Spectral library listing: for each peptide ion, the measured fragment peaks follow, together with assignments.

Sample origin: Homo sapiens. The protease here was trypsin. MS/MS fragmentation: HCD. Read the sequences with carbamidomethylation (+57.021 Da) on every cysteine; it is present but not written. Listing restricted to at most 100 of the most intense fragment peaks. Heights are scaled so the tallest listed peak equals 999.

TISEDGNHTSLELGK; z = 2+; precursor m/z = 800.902
129.104 125 y1-18
130.088 58 y1-17
142.124 14
143.119 12
147.114 110 y1
186.126 78 y2-18
187.146 999 a2
189.089 17 int(TS)
201.126 13 int(IS)
204.136 434 y2
204.156 14
213.161 14
215.141 314 b2
217.084 41 int(SE)
284.163 33 b3-18
302.175 76 b3
317.222 332 y3
332.113 69 int(SED)
413.208 33 b4-18
428.255 52 y4-18
431.219 36 b4
442.751 18 y8^2
446.265 116 y4
519.774 14 y10-17^2
528.286 69 y10^2
546.245 41 b5
559.348 56 y5
576.806 11
577.287 12 y11-17^2
585.797 111 y11^2
612.239 16
640.240 41
641.314 50 y12-18^2
642.795 17 b12^2
646.385 152 y6
650.320 73 y12^2
668.356 37
674.646 12
675.824 32
676.324 38
681.011 14
681.359 31
681.687 17
684.830 136 y13-18^2
685.325 138 y13-17^2
693.835 862 y13^2
741.271 16
741.386 11
741.867 12 y14-17^2
747.431 157 y7
750.372 78 y14^2
755.371 14
774.381 14
778.897 13
782.892 28
783.385 32
791.899 221 prec-18^2
826.377 42 a8
828.331 12
854.370 87 b8
866.478 14 y8-18
884.492 132 y8
903.964 16
904.457 32
909.449 12
937.421 13 b9-18
941.406 37
955.410 63 b9
967.459 30
998.529 43 y9
1010.042 36
1024.450 31 b10-18
1042.455 65 b10
1052.431 17
1055.561 181 y10
1070.445 116
1127.546 33 a11
1137.528 49 b11-18
1152.574 17 y11-18
1153.570 17 y11-17
1155.546 63 b11
1156.523 32
1166.496 11
1170.586 141 y11
1183.530 90
1184.555 42
1240.546 39
1266.577 43 b12-18
1268.548 12
1281.622 15 y12-18
1284.581 249 b12
1299.639 54 y12
1351.647 14
1368.650 46 y13-18
1369.653 85 y13-17
1379.661 17 b13-18
1380.666 30
1386.668 405 y13
1397.655 106 b13
1454.699 48 b14
Confidence: 99%

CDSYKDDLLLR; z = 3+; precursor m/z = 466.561
101.071 29
102.001 61
102.055 29
110.071 85
113.071 22
116.016 116
116.070 35
120.081 202
129.065 28
129.092 34
129.102 779
133.043 391 a1
133.127 35
136.075 436 Y immonium
139.049 85
139.085 22
144.011 90
155.127 22
157.060 98
158.091 32 y1-17
159.112 23
171.021 29
173.128 20
175.118 399 y1
185.055 185 int(DS-18)
185.092 24
185.126 62
185.163 21
199.180 75 int(LL-28)
201.123 74
201.146 39 y3^2
203.065 28 int(DS)
203.102 30
213.032 75
223.107 215 int(SY-28)
227.174 30 int(LL)
230.058 239
231.042 37
244.128 25 int(KD)
245.076 35
248.068 77 a2
251.103 24 int(SY)
258.053 25 b2-18
259.038 69
271.175 64 y2-17
276.063 263 b2
288.202 721 y2
292.165 67 int(YK)
344.145 30 int(DDL)
345.085 93 b3-18
348.118 22
359.154 94 int(KDD)
363.095 158 b3
371.205 72
383.224 26
384.260 25 y3-17
385.142 22 b6^2
396.228 22
401.285 999 y3
428.251 74 y7-17^2
433.650 37 b7-18^2
435.879 59
436.762 212 y7^2
442.656 66 b7^2
460.892 92
476.197 27
481.140 35
485.203 27
494.219 36 int(DSYK)
508.147 34 b4-18
508.263 72
509.274 21
514.370 400 y4
518.291 111 y8^2
522.213 27 int(YKDD)
553.309 20
561.809 330 y9^2
577.447 20
579.300 164
591.240 30
609.249 106
610.325 58
610.820 68
611.309 30
619.320 271 y10^2
629.397 390 y5
678.367 85
722.335 21
744.423 719 y6
752.248 37 b6-17
786.857 21
791.446 32
849.271 23
850.257 30
867.281 176 b7-17
869.265 23
872.517 287 y7
884.297 95 b7
980.355 23 b8-17
997.393 37 b8
Confidence: 99%

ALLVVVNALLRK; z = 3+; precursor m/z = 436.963
68.918 14
69.070 26
70.065 276
70.211 13
72.081 258 V immonium
73.586 13
76.878 13
79.686 23
79.729 23
79.770 15
84.044 27
84.081 101 K-17 immonium
86.096 999 L/I immonium
87.055 16 N immonium
88.039 25
89.059 18
94.733 14
102.054 21
111.116 29
120.080 167
123.116 63
126.543 16
129.101 59 y1-18
133.086 14
136.075 51
143.092 33
147.112 15 y1
157.132 393 a2
171.148 118 int(VV-28)
175.117 27
184.131 17
185.127 135 b2
185.164 138 int(LV-28)
187.142 27
199.142 92 int(VV)
199.179 28 int(LL-28)
201.122 238
202.105 67
213.085 25
213.158 146 int(LV)
227.173 21 int(LL)
229.116 79
284.183 25
284.512 16
284.680 18
298.212 20 b3
312.225 33 int(LVV)
351.212 20
354.234 22
407.265 54 y7^2
408.198 16
419.235 76
433.203 17
456.800 118 y8^2
506.330 76 y9^2
523.424 29
523.488 33
525.635 17
529.373 23 y4
532.320 69
562.874 58 y10^2
600.415 24 y5
645.401 129
708.101 40
708.198 96
708.304 84
708.420 28
714.453 97 y6
717.482 36
717.599 51
738.697 17
813.523 90 y7
912.592 16 y8
913.596 22
952.978 16
1011.186 24
1011.359 30
1338.366 16
Confidence: 99%

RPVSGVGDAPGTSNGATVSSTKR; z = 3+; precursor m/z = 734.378
129.102 16
136.075 15
155.081 49 int(PG)
157.108 20 y1-18
159.091 60
175.118 139 y1
214.154 21
228.134 63
238.117 64 int(PGT-18)
248.160 57
254.158 16 b2
256.127 86 int(PGT)
325.149 46
339.199 39 y6^2
347.227 50
353.230 16 b3
371.169 79
384.702 71 b8^2
387.201 24
389.180 102
389.722 89 y7^2
405.212 23
420.220 76 b9^2
425.240 24 y8^2
439.190 15
453.752 60 y9^2
457.202 38 int(PGTSN)
488.247 52 b11-18^2
491.293 49 y4
497.276 43 b5
510.777 37 y10^2
514.228 41
533.307 67
538.774 21 b12-18^2
539.276 41
545.782 18 y11-17^2
547.779 51 b12^2
554.288 54 y11^2
561.295 15 y5-17
571.292 16
578.324 311 y5
582.292 62 b13-18^2
585.258 15
589.299 17
596.356 92 b6
604.812 56 y12^2
639.314 42 b14-18^2
653.368 16 b7
655.331 23
664.331 45
667.828 19 b15-18^2
668.319 22 b15-17^2
672.841 107 y14-18^2
673.339 181 y14-17^2
676.826 96 b15^2
677.305 17
677.410 141
678.395 58
681.848 455 y14^2
703.842 19 b16-17^2
708.854 21 y15-17^2
712.350 42 b16^2
714.032 23
717.032 17
717.393 332
717.873 64
718.382 289
722.367 39
722.704 81
726.411 20
728.372 160 prec-18^3
728.706 262 prec-17^3
732.357 16
736.308 35
753.865 42 b17-18^2
754.364 43 b17-17^2
768.253 19
768.396 588 b8
778.437 372 y7
821.428 19 b9-18
839.432 999 b9
849.478 105 y8
851.466 20
906.497 271 y9
993.508 125 b11
1003.510 39 y10-17
1020.543 176 y10
1034.502 17
1090.547 44 y11-17
1094.552 109 b12
1107.570 188 y11
1181.580 56 b13
1208.614 22 y12
1248.604 15 y13-17
1250.606 15
1265.646 80 y13
1295.622 22 b14
1345.666 19 y14-17
1346.660 43
1362.689 85 y14
Confidence: 99%